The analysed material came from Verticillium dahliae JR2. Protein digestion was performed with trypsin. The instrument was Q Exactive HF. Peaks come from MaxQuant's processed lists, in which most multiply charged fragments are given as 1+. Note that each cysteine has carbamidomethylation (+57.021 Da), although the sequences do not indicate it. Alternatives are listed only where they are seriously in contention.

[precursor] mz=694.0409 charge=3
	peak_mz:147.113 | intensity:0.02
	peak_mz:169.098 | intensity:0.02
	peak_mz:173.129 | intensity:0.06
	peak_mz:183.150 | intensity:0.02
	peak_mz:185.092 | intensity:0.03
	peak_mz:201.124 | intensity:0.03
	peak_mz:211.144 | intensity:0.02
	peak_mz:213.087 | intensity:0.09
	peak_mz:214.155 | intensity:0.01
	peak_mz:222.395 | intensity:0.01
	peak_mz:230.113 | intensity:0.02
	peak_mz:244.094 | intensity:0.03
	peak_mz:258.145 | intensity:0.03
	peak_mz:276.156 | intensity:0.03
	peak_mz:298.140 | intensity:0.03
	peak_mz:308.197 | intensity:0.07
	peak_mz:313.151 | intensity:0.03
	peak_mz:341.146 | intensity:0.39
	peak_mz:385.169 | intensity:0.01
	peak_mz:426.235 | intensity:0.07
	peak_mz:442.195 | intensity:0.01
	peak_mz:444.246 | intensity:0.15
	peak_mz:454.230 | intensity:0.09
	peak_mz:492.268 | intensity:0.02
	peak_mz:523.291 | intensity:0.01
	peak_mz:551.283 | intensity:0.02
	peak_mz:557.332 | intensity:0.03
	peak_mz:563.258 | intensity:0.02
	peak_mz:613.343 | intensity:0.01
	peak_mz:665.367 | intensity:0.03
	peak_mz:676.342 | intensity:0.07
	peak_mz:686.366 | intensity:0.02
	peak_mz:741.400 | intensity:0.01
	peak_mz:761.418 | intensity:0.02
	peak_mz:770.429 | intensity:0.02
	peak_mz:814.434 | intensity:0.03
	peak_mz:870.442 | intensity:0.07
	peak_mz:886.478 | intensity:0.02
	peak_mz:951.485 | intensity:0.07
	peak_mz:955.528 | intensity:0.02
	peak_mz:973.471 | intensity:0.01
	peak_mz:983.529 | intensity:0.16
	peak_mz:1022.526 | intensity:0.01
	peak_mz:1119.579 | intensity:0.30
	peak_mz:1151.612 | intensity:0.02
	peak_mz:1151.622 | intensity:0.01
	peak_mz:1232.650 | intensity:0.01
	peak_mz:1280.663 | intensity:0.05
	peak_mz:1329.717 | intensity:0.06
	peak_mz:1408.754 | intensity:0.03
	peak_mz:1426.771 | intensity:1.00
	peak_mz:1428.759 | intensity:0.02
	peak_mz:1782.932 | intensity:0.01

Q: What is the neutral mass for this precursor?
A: Evaluating 3 × (m/z − 1.00728) gives 2079.101 Da.

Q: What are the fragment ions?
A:
- y1, 147.113
- y2, 276.156
- y4, 444.246
- y5, 557.332
- y6, 686.366
- y7, 814.434
- y8, 951.485
- y9, 1022.526
- y10, 1119.579
- y11, 1232.650
- y12, 1329.717
- y12 2+, 665.367
- y13, 1426.771
- y14 2+, 770.429
- y16, 1782.932
- b2, 201.124
- y2-H2O, 258.145
- y4-H2O, 426.235
- y10-H2O 2+, 551.283
- y13-H2O, 1408.754
- y14-H2O 2+, 761.418
- a2, 173.129
- int(PA), 169.098
- int(LP-CO), 183.150
- int(PD-CO), 185.092
- int(LP), 211.144
- int(PD), 213.087
- int(DQ), 244.094
- int(PAE), 298.140
- int(LPP), 308.197
- int(PDQ), 341.146
- int(TPDQ), 442.195
- int(PDQL), 454.230
- int(PAHQE), 563.258
- int(PPLPAH), 613.343
- int(PAHQEL), 676.342

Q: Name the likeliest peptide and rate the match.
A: VTPDQLPPLPAHQELPAEK
Estimated probability: 0.99

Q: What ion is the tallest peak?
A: The ion y13 gives the peak at m/z 1426.771; it corresponds to the last 13 residues (PPLPAHQELPAEK), charge 1+.

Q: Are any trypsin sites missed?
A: Missed sites: 0.